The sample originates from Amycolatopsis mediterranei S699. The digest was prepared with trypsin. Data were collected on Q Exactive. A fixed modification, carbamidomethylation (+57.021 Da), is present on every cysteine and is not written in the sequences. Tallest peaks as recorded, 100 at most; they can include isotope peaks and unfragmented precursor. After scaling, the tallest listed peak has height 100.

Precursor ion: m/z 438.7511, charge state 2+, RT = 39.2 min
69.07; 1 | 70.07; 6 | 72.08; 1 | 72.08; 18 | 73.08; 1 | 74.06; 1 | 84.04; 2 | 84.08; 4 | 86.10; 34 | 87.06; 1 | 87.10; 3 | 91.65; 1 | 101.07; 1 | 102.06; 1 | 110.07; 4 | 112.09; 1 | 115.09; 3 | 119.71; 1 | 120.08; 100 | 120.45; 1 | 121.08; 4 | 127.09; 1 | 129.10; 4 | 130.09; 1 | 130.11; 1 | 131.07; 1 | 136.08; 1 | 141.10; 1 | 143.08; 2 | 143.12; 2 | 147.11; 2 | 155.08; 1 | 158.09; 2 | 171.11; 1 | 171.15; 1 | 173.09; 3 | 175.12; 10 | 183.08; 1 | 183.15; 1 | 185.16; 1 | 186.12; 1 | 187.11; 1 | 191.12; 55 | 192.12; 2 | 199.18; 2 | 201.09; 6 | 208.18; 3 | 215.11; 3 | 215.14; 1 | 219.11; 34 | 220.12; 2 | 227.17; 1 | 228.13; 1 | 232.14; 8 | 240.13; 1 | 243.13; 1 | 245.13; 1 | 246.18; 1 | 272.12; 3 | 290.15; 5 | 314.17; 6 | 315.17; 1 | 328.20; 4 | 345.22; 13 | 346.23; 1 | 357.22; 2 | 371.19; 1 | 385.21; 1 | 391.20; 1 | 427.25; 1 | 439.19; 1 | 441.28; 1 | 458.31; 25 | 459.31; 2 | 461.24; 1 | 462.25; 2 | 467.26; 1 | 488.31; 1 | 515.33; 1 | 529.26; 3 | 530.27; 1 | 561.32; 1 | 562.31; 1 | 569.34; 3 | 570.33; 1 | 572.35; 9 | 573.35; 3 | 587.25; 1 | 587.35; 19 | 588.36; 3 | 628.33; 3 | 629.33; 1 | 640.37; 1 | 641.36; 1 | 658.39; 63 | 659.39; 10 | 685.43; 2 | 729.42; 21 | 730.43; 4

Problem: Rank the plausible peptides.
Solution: FAAELLGR (confidence 99%)

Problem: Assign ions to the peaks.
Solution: 84.04 -> imm E-H2O | 86.10 -> imm L/I | 87.10 -> imm L/I M+1 | 102.06 -> imm E | 112.09 -> imm R-NH3 | 115.09 -> internal-AA-CO | 120.08 -> imm F | 121.08 -> imm F M+1 | 143.08 -> internal-AA | 143.12 -> internal-LG-CO | 158.09 -> y1-NH3 | 171.11 -> internal-LG | 173.09 -> internal-AE-CO | 175.12 -> y1 | 183.08 -> internal-AE-H2O | 191.12 -> a2 | 192.12 -> a2 M+1 | 199.18 -> internal-LL-CO | 201.09 -> internal-AE | 215.11 -> y2-NH3 | 215.14 -> internal-EL-CO | 219.11 -> b2 | 220.12 -> b2 M+1 | 227.17 -> internal-LL | 232.14 -> y2 | 243.13 -> internal-EL | 272.12 -> internal-AAE | 290.15 -> b3 | 314.17 -> internal-AEL | 315.17 -> internal-AEL M+1 | 328.20 -> y3-NH3 | 345.22 -> y3 | 346.23 -> y3 M+1 | 385.21 -> internal-AAEL | 427.25 -> internal-AELL | 441.28 -> y4-NH3 | 458.31 -> y4 | 459.31 -> y4 M+1 | 569.34 -> y5-H2O | 587.35 -> y5 | 588.36 -> y5 M+1 | 641.36 -> y6-NH3 | 658.39 -> y6 | 659.39 -> y6 M+1 | 729.42 -> y7 | 730.43 -> y7 M+1

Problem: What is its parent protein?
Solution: Inositol-1-monophosphatase (RAM_13225, A0A9R0NUZ5), residues 179 to 186.

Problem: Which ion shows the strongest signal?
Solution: The ion imm F gives the peak at m/z 120.08; it corresponds to the immonium ion of phenylalanine.

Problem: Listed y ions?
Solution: y1, y2, y3, y4, y5, y6 and y7.